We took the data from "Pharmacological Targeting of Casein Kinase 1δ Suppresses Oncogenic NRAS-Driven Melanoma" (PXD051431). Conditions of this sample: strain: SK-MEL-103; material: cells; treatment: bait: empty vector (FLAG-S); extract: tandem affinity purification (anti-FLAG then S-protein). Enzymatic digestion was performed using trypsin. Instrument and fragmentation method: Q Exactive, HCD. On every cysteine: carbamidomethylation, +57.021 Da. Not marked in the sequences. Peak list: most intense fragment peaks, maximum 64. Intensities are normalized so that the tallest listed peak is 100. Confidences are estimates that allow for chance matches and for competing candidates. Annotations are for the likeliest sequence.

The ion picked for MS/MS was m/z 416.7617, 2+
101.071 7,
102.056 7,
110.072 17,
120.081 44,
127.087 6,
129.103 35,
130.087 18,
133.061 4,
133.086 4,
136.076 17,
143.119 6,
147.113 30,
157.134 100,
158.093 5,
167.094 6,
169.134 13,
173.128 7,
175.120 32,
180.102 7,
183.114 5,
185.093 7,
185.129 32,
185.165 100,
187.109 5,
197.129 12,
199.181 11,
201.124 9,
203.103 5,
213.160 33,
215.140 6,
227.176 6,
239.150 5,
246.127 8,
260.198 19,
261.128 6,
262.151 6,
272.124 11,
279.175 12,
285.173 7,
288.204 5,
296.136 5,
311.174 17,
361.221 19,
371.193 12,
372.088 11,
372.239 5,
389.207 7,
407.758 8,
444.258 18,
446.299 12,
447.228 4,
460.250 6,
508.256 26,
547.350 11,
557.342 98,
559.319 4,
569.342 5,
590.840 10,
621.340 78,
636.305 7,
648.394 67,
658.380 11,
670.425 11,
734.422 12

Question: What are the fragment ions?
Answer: 129.10 [y_1-H2O+], 130.09 [y_1-NH3+], 147.11 [y_1+], 157.13 [a_2+], 185.13 [b_2+], 215.14 [y_4-NH3++], 260.20 [y_2+], 372.24 [y_7-H2O++], 389.21 [internal TTSV], 407.76 [precursor-H2O++], 446.30 [y_4+], 547.35 [y_5+], 648.39 [y_6+]

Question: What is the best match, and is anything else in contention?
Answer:
- ALTTSVLK, 99%

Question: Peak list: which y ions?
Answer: y1, y2, y4, y5 and y6.

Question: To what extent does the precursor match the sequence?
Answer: With a calculated m/z of 416.7606, the error comes to +2.7 ppm.

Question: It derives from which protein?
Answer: CD81 antigen (CD81, P60033), residues 164 to 171.

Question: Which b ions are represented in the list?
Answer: b2.